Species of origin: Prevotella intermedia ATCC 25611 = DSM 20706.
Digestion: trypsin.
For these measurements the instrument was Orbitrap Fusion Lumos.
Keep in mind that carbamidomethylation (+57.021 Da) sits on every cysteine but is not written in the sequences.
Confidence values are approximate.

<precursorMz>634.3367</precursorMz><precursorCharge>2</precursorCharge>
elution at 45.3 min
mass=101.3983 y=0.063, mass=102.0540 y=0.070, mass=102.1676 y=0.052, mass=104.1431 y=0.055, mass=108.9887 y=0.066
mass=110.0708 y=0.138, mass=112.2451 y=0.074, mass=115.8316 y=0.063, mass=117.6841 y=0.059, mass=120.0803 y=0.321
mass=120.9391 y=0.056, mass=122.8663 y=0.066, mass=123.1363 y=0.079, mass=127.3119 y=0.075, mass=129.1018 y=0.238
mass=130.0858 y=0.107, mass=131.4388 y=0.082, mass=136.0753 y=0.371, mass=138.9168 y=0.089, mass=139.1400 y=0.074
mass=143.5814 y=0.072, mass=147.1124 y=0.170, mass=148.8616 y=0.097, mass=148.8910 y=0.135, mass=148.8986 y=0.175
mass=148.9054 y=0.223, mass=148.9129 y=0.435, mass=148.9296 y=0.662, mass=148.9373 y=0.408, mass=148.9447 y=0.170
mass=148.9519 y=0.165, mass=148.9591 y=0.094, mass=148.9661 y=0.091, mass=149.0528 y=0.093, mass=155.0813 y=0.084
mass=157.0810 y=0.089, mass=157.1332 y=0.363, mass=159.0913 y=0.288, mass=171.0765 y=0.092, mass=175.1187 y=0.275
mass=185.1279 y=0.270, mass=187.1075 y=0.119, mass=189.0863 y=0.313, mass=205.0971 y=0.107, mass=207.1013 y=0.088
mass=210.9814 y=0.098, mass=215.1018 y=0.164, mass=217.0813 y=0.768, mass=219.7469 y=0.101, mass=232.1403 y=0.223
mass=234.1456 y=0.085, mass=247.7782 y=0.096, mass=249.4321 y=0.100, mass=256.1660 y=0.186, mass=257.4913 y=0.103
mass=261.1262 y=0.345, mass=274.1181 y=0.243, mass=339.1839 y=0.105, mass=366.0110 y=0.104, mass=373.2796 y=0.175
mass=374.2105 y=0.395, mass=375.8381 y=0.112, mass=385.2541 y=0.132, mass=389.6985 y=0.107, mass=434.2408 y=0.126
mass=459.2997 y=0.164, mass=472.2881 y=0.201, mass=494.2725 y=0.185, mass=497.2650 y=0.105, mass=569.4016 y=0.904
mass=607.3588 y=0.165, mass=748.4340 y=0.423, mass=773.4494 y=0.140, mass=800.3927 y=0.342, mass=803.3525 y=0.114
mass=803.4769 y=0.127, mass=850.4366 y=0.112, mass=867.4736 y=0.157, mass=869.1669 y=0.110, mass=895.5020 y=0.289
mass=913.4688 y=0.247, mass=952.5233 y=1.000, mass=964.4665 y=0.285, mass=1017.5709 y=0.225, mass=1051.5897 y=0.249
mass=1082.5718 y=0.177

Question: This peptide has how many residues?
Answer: Residues: 11.

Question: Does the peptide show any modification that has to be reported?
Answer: Negative.

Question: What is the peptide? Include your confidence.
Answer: {"SEVGFLYSPLR": 0.99}

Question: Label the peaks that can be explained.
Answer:
- y1, 175.1187
- y3, 385.2541
- y4, 472.2881
- y6, 748.4340
- y7, 895.5020
- y8, 952.5233
- y9, 1051.5897
- b2, 217.0813
- a2, 189.0863
- Imm-E, 102.0540
- Imm-F, 120.0803
- Imm-Y, 136.0753

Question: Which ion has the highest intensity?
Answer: m/z 952.5233 is y8: the last 8 residues (GFLYSPLR), charge 1+.

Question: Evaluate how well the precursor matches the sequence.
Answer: Theoretical m/z 634.3377; mass error -1.6 ppm.

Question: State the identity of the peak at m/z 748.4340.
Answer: The identity of the m/z 748.4340 peak is y6: the last 6 residues (LYSPLR), charge 1+.